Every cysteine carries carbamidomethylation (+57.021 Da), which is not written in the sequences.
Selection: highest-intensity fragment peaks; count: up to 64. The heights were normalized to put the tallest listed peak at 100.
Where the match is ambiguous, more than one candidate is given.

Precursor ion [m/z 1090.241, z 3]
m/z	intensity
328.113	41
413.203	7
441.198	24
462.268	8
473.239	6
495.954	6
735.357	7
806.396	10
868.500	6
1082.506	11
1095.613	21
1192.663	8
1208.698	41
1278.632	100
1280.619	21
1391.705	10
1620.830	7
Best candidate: QLLDRLEAGVLPDDIASALPVFEAGTDVSTR
Certainty: 90%
PTMs: none
Molecular formula: C143H234N38O49
Bond coverage: 10 of 30
Precursor neutral mass: 3267.701 Da
Residues whose order the peaks leave open: Q1-E7, A8-V10, P12-I15, A16-A18, P20-V21, F22-E23, G25-D27, V28-R31
Fragment assignments:
328.113	41	int(PDD)
413.203	7	unknown
441.198	24	int(LPDD)
462.268	8	y4
473.239	6	int(PVFE)
495.954	6	unknown
735.357	7	y7
806.396	10	y8
868.500	6	b7
1082.506	11	y10
1095.613	21	b10
1192.663	8	unknown
1208.698	41	b11
1278.632	100	y12
1280.619	21	unknown
1391.705	10	y13
1620.830	7	y16

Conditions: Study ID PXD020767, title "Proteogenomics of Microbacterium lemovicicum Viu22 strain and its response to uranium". The sample comes from Microbacterium sp. LEw-1055. Sample details: strain: Viu22. The digest was prepared with trypsin. The instrument used was Q Exactive HF.